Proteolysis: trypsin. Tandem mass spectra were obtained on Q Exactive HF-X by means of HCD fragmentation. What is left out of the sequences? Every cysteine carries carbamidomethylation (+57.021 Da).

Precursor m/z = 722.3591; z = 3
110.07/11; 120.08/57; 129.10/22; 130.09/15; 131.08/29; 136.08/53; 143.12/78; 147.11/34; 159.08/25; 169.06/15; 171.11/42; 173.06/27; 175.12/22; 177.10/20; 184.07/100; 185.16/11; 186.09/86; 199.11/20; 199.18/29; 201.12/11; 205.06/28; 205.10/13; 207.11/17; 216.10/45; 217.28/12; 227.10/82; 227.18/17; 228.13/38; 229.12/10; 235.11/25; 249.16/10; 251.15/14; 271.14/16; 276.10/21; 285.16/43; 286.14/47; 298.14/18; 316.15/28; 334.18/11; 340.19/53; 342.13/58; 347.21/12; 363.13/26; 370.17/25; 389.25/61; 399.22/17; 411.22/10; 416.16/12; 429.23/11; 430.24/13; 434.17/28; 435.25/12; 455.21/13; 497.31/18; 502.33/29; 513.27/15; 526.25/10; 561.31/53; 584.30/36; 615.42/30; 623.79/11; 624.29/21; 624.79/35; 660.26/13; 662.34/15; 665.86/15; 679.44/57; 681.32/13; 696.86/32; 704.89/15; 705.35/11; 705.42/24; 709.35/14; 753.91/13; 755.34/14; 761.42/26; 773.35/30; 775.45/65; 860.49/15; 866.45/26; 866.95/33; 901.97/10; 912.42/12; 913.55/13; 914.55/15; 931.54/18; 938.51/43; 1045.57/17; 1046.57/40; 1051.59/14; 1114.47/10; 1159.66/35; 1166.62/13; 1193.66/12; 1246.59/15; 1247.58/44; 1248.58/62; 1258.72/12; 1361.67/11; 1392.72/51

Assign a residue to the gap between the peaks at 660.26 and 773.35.
Delta = 113.09; match: leucine or isoleucine (L/I) (residue mass 113.08).

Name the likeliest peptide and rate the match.
SAGM[Oxidation]APELPEDLYCLIK[GG]K
P(correct): 99%

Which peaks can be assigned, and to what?
y1-H2O 129.10, y1-NH3 130.09, a2 131.08, imm. Y 136.08, y1 147.11, b2 159.08, b3 216.10, internal AGM[Oxidation] 276.10, internal APE 298.14, internal PEL 340.19, internal PED 342.13, b4 363.13, b5-CH4SO 370.17, y2 389.25, internal APEL 411.22, b5-H2O 416.16, b5 434.17, internal LPED 455.21, y3 502.33, y4 615.42, b7 660.26, y10²⁺ 696.86, b8-CH4SO 709.35, b8-H2O 755.34, b8 773.35, y5 775.45, y13²⁺ 866.45, y13²⁺ M+1 866.95, y14²⁺ 901.97, y6 938.51, y7 1051.59, b11 1114.47, y8 1166.62, y10 1392.72

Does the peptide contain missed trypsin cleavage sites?
None.

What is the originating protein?
40s ribosomal protein s13 (A0A0F7SIP2), residues 77 to 94.

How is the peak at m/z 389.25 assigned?
Peak m/z 389.25 -> y2: the last 2 residues (KK), charge 1+.

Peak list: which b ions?
b2, b3, b4, b5, b7, b8 and b11.